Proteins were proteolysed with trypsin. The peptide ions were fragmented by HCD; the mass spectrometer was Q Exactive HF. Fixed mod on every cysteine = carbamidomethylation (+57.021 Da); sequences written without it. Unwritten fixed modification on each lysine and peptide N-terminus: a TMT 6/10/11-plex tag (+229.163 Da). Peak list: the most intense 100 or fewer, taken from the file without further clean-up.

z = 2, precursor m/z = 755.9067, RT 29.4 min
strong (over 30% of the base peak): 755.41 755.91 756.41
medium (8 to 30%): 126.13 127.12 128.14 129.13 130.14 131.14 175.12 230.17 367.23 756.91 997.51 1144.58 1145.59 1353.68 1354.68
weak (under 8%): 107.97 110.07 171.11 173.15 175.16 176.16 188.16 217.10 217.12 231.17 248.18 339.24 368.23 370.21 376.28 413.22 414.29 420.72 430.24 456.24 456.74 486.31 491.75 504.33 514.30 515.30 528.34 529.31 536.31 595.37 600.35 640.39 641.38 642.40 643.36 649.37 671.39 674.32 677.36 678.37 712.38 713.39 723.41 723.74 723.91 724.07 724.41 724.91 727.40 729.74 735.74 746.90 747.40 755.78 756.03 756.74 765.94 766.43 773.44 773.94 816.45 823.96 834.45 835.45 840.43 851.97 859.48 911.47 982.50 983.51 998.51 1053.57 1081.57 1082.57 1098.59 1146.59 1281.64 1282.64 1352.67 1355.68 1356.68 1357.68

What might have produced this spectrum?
{"HFYYAAVPSAR": "99%"}

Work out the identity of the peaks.
175.12	y1
430.24	y4
529.31	y5
600.35	y6
671.39	y7
834.45	y8
997.51	y9
1144.58	y10
367.23	b1
514.30	b2
677.36	b3
840.43	b4
911.47	b5
456.24	b5(2+)
982.50	b6
491.75	b6(2+)
1081.57	b7
413.22	y4-NH3
339.24	a1
486.31	a2
649.37	a3
1053.57	a7
746.90	p-H2O(2+)
755.91	p(2+)
171.11	internal AV
110.07	immonium H
230.17	tag ion
126.13	tag reporter
127.12	tag reporter
128.14	tag reporter
129.13	tag reporter
130.14	tag reporter
131.14	tag reporter
231.17	tag ion isotope
368.23	b1 isotope
456.74	b5(2+) isotope
515.30	b2 isotope
678.37	b3 isotope
747.40	p-H2O(2+) isotope
756.41	p(2+) isotope
756.91	p(2+) 2nd isotope
835.45	y8 isotope
983.51	b6 isotope
998.51	y9 isotope
1082.57	b7 isotope
1145.59	y10 isotope
1146.59	y10 2nd isotope

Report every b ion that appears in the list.
b1, b2, b3, b4, b5, b6 and b7.

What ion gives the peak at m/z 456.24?
Ion: b5(2+). m/z: 456.24. Corresponds to the first 5 residues (HFYYA), charge 2+.

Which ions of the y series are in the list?
y1, y4, y5, y6, y7, y8, y9 and y10.

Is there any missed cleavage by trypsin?
Missed cleavages: none.